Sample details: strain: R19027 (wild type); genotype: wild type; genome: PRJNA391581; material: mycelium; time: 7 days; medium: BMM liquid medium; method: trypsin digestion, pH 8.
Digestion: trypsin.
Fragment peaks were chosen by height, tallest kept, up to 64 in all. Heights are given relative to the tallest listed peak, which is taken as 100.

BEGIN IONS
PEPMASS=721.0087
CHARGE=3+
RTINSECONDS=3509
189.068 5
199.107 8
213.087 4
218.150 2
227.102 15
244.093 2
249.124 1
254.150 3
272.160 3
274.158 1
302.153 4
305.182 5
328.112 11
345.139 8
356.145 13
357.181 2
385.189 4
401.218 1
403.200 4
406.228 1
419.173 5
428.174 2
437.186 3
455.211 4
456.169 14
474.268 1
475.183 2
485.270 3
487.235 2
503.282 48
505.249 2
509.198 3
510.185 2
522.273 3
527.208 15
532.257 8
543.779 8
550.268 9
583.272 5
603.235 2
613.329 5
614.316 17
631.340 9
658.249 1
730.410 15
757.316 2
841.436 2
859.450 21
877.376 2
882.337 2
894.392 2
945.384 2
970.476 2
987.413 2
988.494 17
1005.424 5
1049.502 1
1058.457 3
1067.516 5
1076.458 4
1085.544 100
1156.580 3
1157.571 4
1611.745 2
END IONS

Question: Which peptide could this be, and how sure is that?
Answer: MGITFPDDQAPEEVQPTSAK
Posterior probability: 0.99

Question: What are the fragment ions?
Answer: 189.068 = b2; 199.107 = internal PT; 213.087 = internal PD; 218.150 = y2; 227.102 = internal PE; 244.093 = internal DQ; 249.124 = internal TF; 254.150 = internal GIT-H2O; 272.160 = internal GIT; 274.158 = a3; 302.153 = b3; 305.182 = y3; 328.112 = internal PDD; 356.145 = internal PEE; 385.189 = b4-H2O; 403.200 = b4; 406.228 = y4; 455.211 = internal PEEV; 456.169 = internal PDDQ; 475.183 = internal FPDD; 485.270 = y5-H2O; 503.282 = y5; 522.273 = a5; 527.208 = internal PDDQA; 532.257 = b5-H2O; 550.268 = b5; 583.272 = internal PEEVQ; 613.329 = y6-H2O; 614.316 = y6-NH3; 631.340 = y6; 730.410 = y7; 841.436 = y8-H2O; 859.450 = y8; 877.376 = b8; 970.476 = y9-H2O; 988.494 = y9; 1005.424 = b9; 1058.457 = b10-H2O; 1085.544 = y10; 1156.580 = y11; 1611.745 = y15

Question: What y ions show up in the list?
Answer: y2, y3, y4, y5, y6, y7, y8, y9, y10, y11 and y15.

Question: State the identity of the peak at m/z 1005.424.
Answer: At m/z 1005.424 the ion is b9, which denotes the first 9 residues (MGITFPDDQ), charge 1+.

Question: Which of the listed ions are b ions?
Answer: b2, b3, b4, b5, b8 and b9.

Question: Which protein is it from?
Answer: Uncharacterized protein (SMACR_00141, A0A8S8ZJ23), residues 16 to 35.